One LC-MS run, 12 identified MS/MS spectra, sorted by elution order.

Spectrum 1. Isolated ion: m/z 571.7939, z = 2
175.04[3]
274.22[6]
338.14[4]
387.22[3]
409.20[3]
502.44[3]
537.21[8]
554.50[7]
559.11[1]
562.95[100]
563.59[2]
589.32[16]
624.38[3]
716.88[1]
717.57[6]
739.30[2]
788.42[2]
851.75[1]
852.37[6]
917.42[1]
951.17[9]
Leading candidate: QPEAQSDIVR (0.99)
Peak labels: 175.04: y1; 274.22: y2; 387.22: y3; 502.44: y4; 589.32: y5; 717.57: y6; 788.42: y7; 917.42: y8; 338.14: b3-17; 409.20: b4-17; 537.21: b5-17; 624.38: b6-17; 739.30: b7-17; 852.37: b8-17; 562.95: precursor-18^2

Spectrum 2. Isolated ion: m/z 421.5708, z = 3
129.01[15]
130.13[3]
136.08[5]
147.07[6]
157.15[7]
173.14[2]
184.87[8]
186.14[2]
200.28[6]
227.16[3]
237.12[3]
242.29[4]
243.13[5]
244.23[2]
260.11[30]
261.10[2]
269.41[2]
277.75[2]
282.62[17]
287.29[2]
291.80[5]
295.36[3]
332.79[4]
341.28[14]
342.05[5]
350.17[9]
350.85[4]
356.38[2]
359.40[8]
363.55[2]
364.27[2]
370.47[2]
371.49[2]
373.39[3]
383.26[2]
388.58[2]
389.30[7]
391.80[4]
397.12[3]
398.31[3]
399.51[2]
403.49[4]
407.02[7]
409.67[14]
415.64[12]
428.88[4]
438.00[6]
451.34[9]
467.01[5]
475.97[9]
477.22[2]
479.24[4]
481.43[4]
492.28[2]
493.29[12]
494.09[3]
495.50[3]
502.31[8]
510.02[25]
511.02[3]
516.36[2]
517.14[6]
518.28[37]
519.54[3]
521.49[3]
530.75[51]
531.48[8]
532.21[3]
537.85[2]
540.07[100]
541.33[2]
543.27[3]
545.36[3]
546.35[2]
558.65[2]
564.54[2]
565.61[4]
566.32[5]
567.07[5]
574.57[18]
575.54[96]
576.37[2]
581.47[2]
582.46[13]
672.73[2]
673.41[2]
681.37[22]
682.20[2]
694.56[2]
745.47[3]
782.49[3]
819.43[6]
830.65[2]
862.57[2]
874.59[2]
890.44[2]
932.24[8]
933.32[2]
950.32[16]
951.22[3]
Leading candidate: LAKPATYEEIK (0.99)
Peak labels: 147.07: y1; 260.11: y2; 389.30: y3; 518.28: y4; 681.37: y5; 341.28: y5^2; 782.49: y6; 391.80: y6^2; 950.32: y8; 475.97: y8^2; 540.07: y9^2; 575.54: y10^2; 582.46: b6; 745.47: b7; 502.31: b9^2; 129.01: y1-18; 530.75: y9-18^2; 282.62: b6-18^2; 493.29: b9-18^2; 415.64: precursor-18^3; 136.08: imm(Y); 682.20: y5 isotope; 951.22: y8 isotope

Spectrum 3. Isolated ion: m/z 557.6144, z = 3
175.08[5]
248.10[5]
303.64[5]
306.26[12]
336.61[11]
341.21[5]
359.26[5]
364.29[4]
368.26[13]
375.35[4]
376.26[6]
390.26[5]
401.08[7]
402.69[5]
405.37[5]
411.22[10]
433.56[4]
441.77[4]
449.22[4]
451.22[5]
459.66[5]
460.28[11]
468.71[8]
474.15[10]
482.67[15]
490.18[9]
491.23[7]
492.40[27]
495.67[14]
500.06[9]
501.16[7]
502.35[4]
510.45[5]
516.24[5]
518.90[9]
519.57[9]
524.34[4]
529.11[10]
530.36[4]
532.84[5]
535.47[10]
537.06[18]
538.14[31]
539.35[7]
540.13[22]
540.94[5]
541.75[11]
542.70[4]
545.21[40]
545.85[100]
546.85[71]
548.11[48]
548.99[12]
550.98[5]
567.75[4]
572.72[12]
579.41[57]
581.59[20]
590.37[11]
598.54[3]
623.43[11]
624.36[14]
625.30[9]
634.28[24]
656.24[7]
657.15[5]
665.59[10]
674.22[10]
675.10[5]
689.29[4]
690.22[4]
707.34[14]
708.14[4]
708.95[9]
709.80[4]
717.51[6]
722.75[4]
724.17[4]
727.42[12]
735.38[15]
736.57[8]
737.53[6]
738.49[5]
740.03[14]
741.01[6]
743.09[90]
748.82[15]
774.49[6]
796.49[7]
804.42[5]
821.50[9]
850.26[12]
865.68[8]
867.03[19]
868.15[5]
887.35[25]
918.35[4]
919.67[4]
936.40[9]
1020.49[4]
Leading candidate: VHALNVTDNQSSVMR (0.99)
Peak labels: 175.08: y1; 306.26: y2; 492.40: y4; 579.41: y5; 707.34: y6; 821.50: y7; 411.22: y7^2; 936.40: y8; 468.71: y8^2; 519.57: y9^2; 535.47: b5; 634.28: b6; 735.38: b7; 368.26: b7^2; 850.26: b8; 482.67: b9^2; 590.37: b11^2; 748.82: b14^2; 689.29: y6-18; 740.03: b14-18^2; 538.14: b10-18^2 or b10-17^2; 736.57: b7 isotope

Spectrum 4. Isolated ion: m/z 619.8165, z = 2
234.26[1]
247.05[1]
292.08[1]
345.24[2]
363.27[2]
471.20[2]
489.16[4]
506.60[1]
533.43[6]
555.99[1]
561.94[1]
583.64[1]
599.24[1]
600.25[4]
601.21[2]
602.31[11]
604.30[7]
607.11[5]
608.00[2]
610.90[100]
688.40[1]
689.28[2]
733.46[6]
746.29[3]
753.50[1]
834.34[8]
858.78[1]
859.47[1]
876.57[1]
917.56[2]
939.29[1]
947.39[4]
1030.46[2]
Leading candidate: QYLTEAGIESK (0.99)
Peak labels: 234.26: y2; 363.27: y3; 533.43: y5; 604.30: y6; 733.46: y7; 834.34: y8; 947.39: y9; 345.24: y3-18; 489.16: b4-17; 689.28: b6-17; 746.29: b7-17; 610.90: precursor-18^2

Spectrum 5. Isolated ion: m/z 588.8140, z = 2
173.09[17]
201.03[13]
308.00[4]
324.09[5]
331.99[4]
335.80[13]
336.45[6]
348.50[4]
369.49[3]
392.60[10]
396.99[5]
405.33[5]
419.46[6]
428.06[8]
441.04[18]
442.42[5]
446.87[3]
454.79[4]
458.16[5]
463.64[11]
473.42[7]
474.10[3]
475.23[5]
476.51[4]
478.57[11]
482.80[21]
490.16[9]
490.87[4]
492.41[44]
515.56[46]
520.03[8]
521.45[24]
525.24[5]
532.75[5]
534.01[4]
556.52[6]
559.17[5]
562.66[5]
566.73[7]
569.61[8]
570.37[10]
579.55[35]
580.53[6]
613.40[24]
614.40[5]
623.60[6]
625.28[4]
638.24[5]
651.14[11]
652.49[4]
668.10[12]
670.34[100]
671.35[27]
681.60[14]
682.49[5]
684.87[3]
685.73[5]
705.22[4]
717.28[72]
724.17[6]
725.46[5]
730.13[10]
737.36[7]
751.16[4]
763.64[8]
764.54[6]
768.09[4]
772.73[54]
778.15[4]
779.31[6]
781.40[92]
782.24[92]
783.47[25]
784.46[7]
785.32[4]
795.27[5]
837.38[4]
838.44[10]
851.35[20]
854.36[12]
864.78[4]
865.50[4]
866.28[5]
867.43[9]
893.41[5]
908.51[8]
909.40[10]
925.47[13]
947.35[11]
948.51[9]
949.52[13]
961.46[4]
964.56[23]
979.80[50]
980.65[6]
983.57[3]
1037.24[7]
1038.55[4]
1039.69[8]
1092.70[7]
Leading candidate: LVLNNMPGYR (0.99)
Peak labels: 492.41: y4; 737.36: y6; 851.35: y7; 964.56: y8; 482.80: y8^2; 782.24: b7; 475.23: y4-17; 579.55: precursor-18^2

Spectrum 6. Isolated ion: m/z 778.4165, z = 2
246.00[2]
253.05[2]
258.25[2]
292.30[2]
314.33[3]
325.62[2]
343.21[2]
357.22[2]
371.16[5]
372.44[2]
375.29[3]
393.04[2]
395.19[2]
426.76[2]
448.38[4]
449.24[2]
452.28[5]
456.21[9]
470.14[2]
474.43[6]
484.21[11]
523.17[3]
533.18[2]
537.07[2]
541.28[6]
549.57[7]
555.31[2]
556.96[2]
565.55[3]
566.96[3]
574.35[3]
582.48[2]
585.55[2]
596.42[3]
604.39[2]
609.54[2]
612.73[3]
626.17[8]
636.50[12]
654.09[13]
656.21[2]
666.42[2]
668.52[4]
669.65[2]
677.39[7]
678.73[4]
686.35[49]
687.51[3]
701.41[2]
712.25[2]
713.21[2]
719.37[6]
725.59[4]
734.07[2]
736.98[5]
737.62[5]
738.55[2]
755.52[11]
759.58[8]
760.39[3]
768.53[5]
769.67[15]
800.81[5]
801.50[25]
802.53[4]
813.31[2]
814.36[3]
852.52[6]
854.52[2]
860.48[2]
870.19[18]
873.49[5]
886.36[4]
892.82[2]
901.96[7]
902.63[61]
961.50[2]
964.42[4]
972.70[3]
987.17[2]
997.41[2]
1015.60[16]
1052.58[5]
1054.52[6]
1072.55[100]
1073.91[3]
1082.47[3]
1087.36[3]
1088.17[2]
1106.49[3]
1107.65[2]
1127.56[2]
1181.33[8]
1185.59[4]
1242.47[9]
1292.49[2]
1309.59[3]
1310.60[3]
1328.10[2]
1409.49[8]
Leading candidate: IAEGIGLTDPDVEVK (0.99)
Peak labels: 375.29: y3; 474.43: y4; 686.35: y6; 801.50: y7; 902.63: y8; 1015.60: y9; 1072.55: y10; 1185.59: y11; 1242.47: y12; 314.33: b3; 371.16: b4; 484.21: b5; 541.28: b6; 654.09: b7; 755.52: b8; 870.19: b9; 1082.47: b11; 1181.33: b12; 523.17: b6-18; 636.50: b7-18; 852.52: b9-18; 456.21: a5 or y4-18; 769.67: precursor-18^2; 687.51: y6 isotope; 802.53: y7 isotope

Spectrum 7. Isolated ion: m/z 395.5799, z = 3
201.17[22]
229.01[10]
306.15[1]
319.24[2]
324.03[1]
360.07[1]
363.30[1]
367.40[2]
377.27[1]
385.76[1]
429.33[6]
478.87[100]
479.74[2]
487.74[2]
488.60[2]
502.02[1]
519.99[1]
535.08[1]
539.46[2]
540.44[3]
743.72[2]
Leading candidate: DIVNKLEIIK (0.99)
Peak labels: 429.33: y7^2; 478.87: y8^2; 229.01: b2; 201.17: a2

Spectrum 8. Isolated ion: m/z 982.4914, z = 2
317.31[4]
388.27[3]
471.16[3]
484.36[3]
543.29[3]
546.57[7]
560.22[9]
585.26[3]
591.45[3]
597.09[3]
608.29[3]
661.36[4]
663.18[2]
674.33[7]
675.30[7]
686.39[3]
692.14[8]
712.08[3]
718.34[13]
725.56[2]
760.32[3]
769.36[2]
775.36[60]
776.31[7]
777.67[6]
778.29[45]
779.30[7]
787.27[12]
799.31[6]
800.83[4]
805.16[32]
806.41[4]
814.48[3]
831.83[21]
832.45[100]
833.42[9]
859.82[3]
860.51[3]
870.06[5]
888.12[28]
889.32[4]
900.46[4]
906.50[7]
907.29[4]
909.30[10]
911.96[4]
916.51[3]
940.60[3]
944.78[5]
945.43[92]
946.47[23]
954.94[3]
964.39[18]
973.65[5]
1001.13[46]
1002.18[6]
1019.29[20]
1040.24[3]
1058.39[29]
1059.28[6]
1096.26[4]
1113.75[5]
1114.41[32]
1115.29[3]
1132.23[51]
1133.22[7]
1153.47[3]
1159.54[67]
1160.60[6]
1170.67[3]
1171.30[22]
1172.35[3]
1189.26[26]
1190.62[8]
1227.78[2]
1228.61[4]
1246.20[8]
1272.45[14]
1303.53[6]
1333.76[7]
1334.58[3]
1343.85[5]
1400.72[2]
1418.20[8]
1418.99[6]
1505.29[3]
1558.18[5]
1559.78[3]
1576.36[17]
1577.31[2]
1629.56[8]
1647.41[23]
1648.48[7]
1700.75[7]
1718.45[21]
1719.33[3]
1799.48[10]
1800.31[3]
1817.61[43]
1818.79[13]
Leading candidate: AMSDSEAITIIGGGDSAAAVK (0.99)
Peak labels: 661.36: y7; 718.34: y8; 775.36: y9; 832.45: y10; 945.43: y11; 1058.39: y12; 1159.54: y13; 1272.45: y14; 1559.78: y17; 692.14: b7; 805.16: b8; 1019.29: b10; 1132.23: b11; 1189.26: b12; 1303.53: b14; 1418.20: b15; 1576.36: b17; 1647.41: b18; 1718.45: b19; 1817.61: b20; 787.27: b8-18; 888.12: b9-18; 1001.13: b10-18; 1114.41: b11-18; 1171.30: b12-18; 1629.56: b18-18; 1799.48: b20-18; 776.31: y9 isotope; 833.42: y10 isotope; 889.32: b9-18 isotope; 946.47: y11 isotope; 1002.18: b10-18 isotope; 1059.28: y12 isotope; 1115.29: b11-18 isotope; 1133.22: b11 isotope; 1160.60: y13 isotope; 1172.35: b12-18 isotope; 1577.31: b17 isotope; 1648.48: b18 isotope; 1719.33: b19 isotope; 1800.31: b20-18 isotope; 1818.79: b20 isotope

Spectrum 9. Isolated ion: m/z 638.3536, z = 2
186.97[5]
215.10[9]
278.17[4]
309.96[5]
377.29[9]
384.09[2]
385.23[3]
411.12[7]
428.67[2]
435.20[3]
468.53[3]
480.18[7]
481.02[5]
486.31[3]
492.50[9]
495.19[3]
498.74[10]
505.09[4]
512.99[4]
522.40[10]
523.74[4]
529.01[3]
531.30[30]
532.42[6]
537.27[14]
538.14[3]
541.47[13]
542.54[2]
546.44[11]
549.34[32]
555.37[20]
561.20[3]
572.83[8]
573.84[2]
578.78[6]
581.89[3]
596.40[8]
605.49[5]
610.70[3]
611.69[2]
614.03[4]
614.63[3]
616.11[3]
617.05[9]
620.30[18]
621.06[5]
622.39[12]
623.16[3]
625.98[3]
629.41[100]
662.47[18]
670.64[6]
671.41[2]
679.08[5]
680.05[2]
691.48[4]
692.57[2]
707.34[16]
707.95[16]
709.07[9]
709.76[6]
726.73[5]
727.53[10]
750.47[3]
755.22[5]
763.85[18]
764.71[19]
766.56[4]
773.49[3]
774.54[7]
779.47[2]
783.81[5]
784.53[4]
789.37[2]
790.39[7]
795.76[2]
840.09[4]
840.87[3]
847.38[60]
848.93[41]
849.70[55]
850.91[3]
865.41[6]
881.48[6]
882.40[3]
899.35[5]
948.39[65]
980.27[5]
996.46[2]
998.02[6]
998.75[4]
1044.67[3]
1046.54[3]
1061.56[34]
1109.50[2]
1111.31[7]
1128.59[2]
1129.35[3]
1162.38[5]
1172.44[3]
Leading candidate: LTLTGQLGDVMK (0.99)
Peak labels: 278.17: y2; 377.29: y3; 492.50: y4; 549.34: y5; 662.47: y6; 790.39: y7; 847.38: y8; 948.39: y9; 1061.56: y10; 215.10: b2; 486.31: b5; 727.53: b7; 784.53: b8; 899.35: b9; 522.40: y10-18^2; 596.40: b6-18; 881.48: b9-18; 531.30: y5-18 or y10^2; 629.41: precursor-18^2

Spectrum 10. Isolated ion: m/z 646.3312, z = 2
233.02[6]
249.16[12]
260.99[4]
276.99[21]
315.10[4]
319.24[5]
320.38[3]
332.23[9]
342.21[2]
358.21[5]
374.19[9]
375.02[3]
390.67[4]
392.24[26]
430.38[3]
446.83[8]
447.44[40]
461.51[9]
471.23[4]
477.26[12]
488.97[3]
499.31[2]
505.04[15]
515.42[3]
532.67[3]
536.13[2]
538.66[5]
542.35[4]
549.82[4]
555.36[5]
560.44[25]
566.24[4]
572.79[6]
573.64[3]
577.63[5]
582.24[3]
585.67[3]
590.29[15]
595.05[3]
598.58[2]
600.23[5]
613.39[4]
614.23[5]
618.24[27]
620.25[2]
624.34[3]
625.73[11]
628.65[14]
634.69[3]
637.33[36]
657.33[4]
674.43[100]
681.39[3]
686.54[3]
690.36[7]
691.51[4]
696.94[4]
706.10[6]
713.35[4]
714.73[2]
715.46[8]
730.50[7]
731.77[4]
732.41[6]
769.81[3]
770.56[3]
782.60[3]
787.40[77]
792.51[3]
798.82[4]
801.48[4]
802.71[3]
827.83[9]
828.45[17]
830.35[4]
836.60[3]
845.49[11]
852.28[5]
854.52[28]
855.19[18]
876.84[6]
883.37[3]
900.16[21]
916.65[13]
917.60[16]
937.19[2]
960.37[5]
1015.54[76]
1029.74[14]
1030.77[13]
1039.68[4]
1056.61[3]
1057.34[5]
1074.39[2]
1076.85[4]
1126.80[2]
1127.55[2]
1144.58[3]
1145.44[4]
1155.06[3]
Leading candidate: FEDLLNLDNAK (0.99)
Peak labels: 332.23: y3; 447.44: y4; 560.44: y5; 674.43: y6; 787.40: y7; 1015.54: y9; 1144.58: y10; 276.99: b2; 392.24: b3; 505.04: b4; 618.24: b5; 732.41: b6; 845.49: b7; 960.37: b8; 1074.39: b9; 1145.44: b10; 542.35: y5-18; 657.33: y6-17; 374.19: b3-18; 600.23: b5-18; 828.45: b7-17; 249.16: a2; 477.26: a4; 590.29: a5; 637.33: precursor-18^2; 375.02: b3-18 isotope

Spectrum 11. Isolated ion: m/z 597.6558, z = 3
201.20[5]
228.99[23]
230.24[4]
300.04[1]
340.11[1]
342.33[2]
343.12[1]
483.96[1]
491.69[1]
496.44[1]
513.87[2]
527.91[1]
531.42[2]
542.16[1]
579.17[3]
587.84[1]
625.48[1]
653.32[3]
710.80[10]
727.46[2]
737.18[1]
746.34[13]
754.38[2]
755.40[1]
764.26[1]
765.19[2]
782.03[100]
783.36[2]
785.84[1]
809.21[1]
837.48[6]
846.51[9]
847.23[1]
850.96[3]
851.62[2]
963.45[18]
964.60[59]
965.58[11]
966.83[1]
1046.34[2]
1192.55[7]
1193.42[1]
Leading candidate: VEAADIPELVEEHLVK (0.99)
Peak labels: 1192.55: y10; 653.32: y11^2; 710.80: y12^2; 746.34: y13^2; 782.03: y14^2; 846.51: y15^2; 228.99: b2; 837.48: y15-18^2; 201.20: a2; 1193.42: y10 isotope

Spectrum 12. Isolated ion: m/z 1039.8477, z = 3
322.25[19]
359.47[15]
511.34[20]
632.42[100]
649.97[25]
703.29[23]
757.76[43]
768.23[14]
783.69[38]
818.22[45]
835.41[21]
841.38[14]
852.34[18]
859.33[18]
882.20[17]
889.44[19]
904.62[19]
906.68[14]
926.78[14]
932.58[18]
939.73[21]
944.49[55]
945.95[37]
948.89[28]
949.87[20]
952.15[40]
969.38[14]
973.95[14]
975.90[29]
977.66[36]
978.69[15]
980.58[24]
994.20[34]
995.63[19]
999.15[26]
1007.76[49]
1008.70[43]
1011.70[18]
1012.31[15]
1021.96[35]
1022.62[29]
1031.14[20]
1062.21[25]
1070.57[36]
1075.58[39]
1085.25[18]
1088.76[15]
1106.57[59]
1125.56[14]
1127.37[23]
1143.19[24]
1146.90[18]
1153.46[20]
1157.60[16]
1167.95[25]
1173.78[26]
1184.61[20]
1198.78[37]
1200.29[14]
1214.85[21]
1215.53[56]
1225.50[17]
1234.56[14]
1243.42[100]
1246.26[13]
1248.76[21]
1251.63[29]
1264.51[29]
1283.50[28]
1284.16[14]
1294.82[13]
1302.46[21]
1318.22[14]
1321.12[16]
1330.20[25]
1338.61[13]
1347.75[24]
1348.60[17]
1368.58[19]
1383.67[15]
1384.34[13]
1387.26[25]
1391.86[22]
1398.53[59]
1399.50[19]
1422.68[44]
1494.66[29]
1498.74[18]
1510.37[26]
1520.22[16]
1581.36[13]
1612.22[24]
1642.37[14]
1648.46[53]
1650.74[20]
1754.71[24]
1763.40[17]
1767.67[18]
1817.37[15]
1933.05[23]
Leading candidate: DIMVSDNMPVLSPTATAVEVTQDAPNVFR (0.90)
Peak labels: 322.25: y2; 632.42: y5; 703.29: y6; 818.22: y7; 952.15: y18^2; 1106.57: y21^2; 1330.20: y25^2; 1215.53: b11; 1302.46: b12; 1243.42: b24^2; 1398.53: b27^2; 977.66: b19-18^2; 1234.56: b24-18^2

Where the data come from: Organisms in this study: Acetobacterium wieringae and Anaerotignum neopropionicum DSM 3847. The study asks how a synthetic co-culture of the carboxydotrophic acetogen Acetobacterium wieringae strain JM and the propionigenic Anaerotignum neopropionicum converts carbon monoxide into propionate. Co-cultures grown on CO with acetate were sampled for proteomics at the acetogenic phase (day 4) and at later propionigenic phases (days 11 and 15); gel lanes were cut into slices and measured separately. Sample details: strain: Acetobacterium wieringae strain JM + Anaerotignum neopropionicum DSM 3847; material: cell pellet; treatment: carbon monoxide with 20 mM acetate; medium: basal medium with 1 mM formate, 0.1 g/L yeast extract, 20 mM acetate, CO/N2/CO2 (50:30:20) headspace; time: day 15; extract: SDS lysate, in-gel trypsin digest; fraction: gel slice 2. Proteolysis: trypsin. Fragment spectra were generated by CID and measured on LTQ Orbitrap. Fragment tolerance: 0.5 m/z.